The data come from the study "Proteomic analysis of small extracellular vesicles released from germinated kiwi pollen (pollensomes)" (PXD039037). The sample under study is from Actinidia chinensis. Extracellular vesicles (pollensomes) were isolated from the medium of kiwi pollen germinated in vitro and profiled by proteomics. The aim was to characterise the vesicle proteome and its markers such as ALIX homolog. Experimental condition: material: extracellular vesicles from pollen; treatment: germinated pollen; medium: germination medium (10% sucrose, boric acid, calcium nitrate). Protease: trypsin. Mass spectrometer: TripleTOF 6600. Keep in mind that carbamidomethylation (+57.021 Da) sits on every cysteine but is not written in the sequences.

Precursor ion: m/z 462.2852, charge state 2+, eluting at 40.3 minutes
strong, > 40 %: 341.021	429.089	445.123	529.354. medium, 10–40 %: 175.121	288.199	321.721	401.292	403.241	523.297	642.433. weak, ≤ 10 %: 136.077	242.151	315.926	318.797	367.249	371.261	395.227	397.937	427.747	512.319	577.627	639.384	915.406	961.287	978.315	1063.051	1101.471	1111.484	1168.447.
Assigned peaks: {"175.121": "y1+", "288.199": "y2+", "401.292": "y3+", "529.354": "y4+", "642.433": "y5+", "321.721": "y5++", "371.261": "y6++", "395.227": "b4+", "523.297": "b5+", "512.319": "y4-NH3+"}
Matches:
- (-17.03)-QAVLQILR | very strong
PTMs: cyclisation to pyroglutamate on the N-terminus | Monoisotopic mass: 922.5600 Da | Mass error: -4.5 ppm | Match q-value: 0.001